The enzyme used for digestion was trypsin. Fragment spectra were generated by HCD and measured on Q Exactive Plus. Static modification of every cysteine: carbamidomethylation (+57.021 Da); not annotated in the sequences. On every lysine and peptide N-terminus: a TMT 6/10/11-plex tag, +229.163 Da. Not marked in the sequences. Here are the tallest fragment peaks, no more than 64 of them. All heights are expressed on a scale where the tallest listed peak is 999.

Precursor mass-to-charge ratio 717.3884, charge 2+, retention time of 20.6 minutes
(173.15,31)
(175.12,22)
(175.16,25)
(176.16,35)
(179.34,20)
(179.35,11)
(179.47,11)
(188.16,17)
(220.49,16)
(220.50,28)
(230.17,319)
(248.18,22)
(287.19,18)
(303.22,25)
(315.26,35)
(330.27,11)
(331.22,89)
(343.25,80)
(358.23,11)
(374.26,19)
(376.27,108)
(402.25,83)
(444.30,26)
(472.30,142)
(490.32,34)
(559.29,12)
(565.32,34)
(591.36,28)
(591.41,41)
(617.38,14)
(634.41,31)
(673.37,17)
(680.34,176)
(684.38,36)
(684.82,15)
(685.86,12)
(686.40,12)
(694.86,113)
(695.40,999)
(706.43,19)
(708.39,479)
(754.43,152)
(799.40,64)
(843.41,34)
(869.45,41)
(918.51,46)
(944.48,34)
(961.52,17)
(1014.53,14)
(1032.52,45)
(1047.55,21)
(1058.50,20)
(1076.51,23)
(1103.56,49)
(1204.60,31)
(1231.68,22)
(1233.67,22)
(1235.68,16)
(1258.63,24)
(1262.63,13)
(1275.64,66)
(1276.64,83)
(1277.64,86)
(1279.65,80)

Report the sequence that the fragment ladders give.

A neutral mass of 1432.762 Da follows from the precursor at m/z 717.3884 with charge 2+.

From the C-terminus, the y series, with water plus one proton (19.018) as its origin:
y1 376.27: +357.25 = K(+229.16)
y2 490.32: +114.05 = N
y3 591.36: +101.04 = T
y4 754.43: +163.07 = Y
y5 869.45: +115.02 = D
y6 1032.52: +163.07 = Y
y7 1103.56: +71.04 = A
MH+ exceeds the last y ion by 330.21, corresponding to T with the terminal +229.16

The b series goes from the N-terminus, and its starting value is a proton (1.007):
b1 331.22: +330.21 = T with the terminal +229.16
b2 402.25: +71.03 = A
b3 565.32: +163.07 = Y
b4 680.34: +115.02 = D
b5 843.41: +163.07 = Y
b7 1058.50: +215.09 = a gap consistent with N + T, or Q + S
Difference between MH+ less water and the last b ion: 357.26 = K(+229.16)

The matched sequence, TAYDYTNK, has a theoretical mass of 1432.760 Da.

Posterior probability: 99%
Peak labels: 376.27 y1 +K, 490.32 y2 +N, 591.36 y3 +T, 754.43 y4 +Y, 869.45 y5 +D, 1032.52 y6 +Y, 1103.56 y7 +A, 331.22 b1 +T, 402.25 b2 +A, 565.32 b3 +Y, 680.34 b4 +D, 843.41 b5 +Y, 1058.50 b7 +TN, 303.22 a1, 374.26 a2, 230.17 intact tag